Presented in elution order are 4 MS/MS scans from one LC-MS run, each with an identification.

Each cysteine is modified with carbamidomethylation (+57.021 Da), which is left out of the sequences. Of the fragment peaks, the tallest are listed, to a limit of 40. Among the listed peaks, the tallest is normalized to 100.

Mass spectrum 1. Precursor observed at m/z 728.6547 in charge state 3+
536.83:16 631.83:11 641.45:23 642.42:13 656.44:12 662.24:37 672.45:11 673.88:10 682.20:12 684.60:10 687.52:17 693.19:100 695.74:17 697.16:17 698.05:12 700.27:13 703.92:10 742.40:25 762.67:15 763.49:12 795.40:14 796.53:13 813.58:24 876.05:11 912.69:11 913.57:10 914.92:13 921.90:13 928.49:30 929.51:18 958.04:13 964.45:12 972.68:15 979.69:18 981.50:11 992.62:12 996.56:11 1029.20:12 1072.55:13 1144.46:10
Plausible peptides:
* AEKSDEGTYMCVATNSAGHR, probability 0.90
Explained intensity: 34%; Taxon: Homo sapiens
Peak assignments:
536.83 16 y10²⁺
631.83 11 unassigned
641.45 23 y6
642.42 13 unassigned
656.44 12 unassigned
662.24 37 y18³⁺
672.45 11 unassigned
673.88 10 unassigned
682.20 12 unassigned
684.60 10 unassigned
687.52 17 unassigned
693.19 100 unassigned
695.74 17 unassigned
697.16 17 unassigned
698.05 12 unassigned
700.27 13 b7-NH3
703.92 10 unassigned
742.40 25 y7
762.67 15 unassigned
763.49 12 unassigned
795.40 14 unassigned
796.53 13 unassigned
813.58 24 y8
876.05 11 unassigned
912.69 11 y9
913.57 10 unassigned
914.92 13 unassigned
921.90 13 unassigned
928.49 30 y17²⁺
929.51 18 unassigned
958.04 13 unassigned
964.45 12 b9-NH3
972.68 15 unassigned
979.69 18 unassigned
981.50 11 b9
992.62 12 y18²⁺
996.56 11 unassigned
1029.20 12 unassigned
1072.55 13 y10
1144.46 10 unassigned

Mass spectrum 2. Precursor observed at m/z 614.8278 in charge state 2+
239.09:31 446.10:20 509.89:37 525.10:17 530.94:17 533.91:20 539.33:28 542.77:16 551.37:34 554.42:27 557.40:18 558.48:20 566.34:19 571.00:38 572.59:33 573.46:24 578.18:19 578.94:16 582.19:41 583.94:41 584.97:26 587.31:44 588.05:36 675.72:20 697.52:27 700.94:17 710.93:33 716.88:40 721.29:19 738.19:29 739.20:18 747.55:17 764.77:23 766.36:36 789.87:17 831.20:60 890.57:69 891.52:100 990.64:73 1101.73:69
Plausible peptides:
* HTVSGGSLLMAR, probability 0.90
Explained intensity: 21%; Taxon: Homo sapiens
Peak assignments:
239.09 31 b2
446.10 20 unassigned
509.89 37 unassigned
525.10 17 unassigned
530.94 17 unassigned
533.91 20 unassigned
539.33 28 b6
542.77 16 unassigned
551.37 34 unassigned
554.42 27 unassigned
557.40 18 unassigned
558.48 20 unassigned
566.34 19 unassigned
571.00 38 unassigned
572.59 33 unassigned
573.46 24 unassigned
578.18 19 unassigned
578.94 16 unassigned
582.19 41 unassigned
583.94 41 unassigned
584.97 26 unassigned
587.31 44 unassigned
588.05 36 unassigned
675.72 20 unassigned
697.52 27 unassigned
700.94 17 unassigned
710.93 33 unassigned
716.88 40 unassigned
721.29 19 b8-H2O
738.19 29 unassigned
739.20 18 unassigned
747.55 17 y7
764.77 23 unassigned
766.36 36 unassigned
789.87 17 unassigned
831.20 60 unassigned
890.57 69 unassigned
891.52 100 y9
990.64 73 y10
1101.73 69 unassigned

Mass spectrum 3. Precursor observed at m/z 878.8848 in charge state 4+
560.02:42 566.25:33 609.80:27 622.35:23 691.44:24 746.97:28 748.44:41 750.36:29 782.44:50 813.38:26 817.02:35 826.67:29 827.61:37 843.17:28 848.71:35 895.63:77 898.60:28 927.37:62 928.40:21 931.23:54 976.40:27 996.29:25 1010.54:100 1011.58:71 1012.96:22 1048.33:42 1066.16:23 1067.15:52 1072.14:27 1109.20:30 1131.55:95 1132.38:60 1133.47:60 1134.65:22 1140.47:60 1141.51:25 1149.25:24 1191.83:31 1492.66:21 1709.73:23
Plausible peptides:
* GNEALVHHMEVFQCAPEMDSVPHFSGPCDSK, probability 0.90
Explained intensity: 39%; Taxon: Homo sapiens
Peak assignments:
560.02 42 b10²⁺
566.25 33 y10²⁺ or b6-H2O
609.80 27 unassigned
622.35 23 unassigned
691.44 24 unassigned
746.97 28 b13²⁺
748.44 41 unassigned
750.36 29 y7
782.44 50 y14²⁺
813.38 26 unassigned
817.02 35 unassigned
826.67 29 unassigned
827.61 37 unassigned
843.17 28 unassigned
848.71 35 unassigned
895.63 77 y16²⁺
898.60 28 unassigned
927.37 62 unassigned
928.40 21 unassigned
931.23 54 y17²⁺
976.40 27 unassigned
996.29 25 unassigned
1010.54 100 y26³⁺ or y18²⁺
1011.58 71 unassigned
1012.96 22 unassigned
1048.33 42 unassigned
1066.16 23 unassigned
1067.15 52 unassigned
1072.14 27 unassigned
1109.20 30 unassigned
1131.55 95 y10
1132.38 60 y10 iso1
1133.47 60 unassigned
1134.65 22 unassigned
1140.47 60 unassigned
1141.51 25 unassigned
1149.25 24 unassigned
1191.83 31 b21²⁺
1492.66 21 b13
1709.73 23 unassigned

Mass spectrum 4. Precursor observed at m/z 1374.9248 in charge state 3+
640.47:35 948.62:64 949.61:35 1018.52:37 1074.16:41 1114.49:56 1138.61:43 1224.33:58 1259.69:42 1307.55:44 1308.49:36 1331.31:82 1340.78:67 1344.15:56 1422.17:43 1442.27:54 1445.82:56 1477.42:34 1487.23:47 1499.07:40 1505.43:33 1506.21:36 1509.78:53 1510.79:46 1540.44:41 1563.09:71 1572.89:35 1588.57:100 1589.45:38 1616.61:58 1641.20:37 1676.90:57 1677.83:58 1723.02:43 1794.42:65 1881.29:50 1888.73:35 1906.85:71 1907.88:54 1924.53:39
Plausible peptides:
* (pyro)-QLYDHMIDDSMICAGNLQKPGQDTCQGDSGGPLTCEK, probability 0.90
Explained intensity: 48%; Taxon: Homo sapiens
Peak assignments:
640.47 35 b5
948.62 64 y9
949.61 35 y9 iso1
1018.52 37 unassigned
1074.16 41 unassigned
1114.49 56 b9
1138.61 43 y21²⁺
1224.33 58 y23²⁺
1259.69 42 y24²⁺
1307.55 44 b23²⁺
1308.49 36 unassigned
1331.31 82 unassigned
1340.78 67 unassigned
1344.15 56 unassigned
1422.17 43 unassigned
1442.27 54 unassigned
1445.82 56 b12
1477.42 34 unassigned
1487.23 47 unassigned
1499.07 40 unassigned
1505.43 33 y28²⁺
1506.21 36 unassigned
1509.78 53 y14
1510.79 46 y14 iso1
1540.44 41 unassigned
1563.09 71 y29²⁺
1572.89 35 unassigned
1588.57 100 b28²⁺
1589.45 38 unassigned
1616.61 58 unassigned
1641.20 37 unassigned
1676.90 57 b14 or y31²⁺
1677.83 58 unassigned
1723.02 43 unassigned
1794.42 65 unassigned
1881.29 50 unassigned
1888.73 35 unassigned
1906.85 71 y18
1907.88 54 y18 iso1
1924.53 39 b35²⁺

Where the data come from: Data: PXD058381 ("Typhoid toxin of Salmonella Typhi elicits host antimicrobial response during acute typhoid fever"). The sample material stems from Homo sapiens. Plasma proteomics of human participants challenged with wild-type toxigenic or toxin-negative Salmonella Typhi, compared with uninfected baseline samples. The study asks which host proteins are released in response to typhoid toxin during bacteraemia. Sample conditions: material: blood plasma, immunodepleted of 14 abundant proteins. Protein digestion was performed with trypsin. Tandem mass spectra were obtained on LTQ Orbitrap Elite by means of CID fragmentation. Low-resolution MS/MS; allow 0.5 m/z on fragment masses.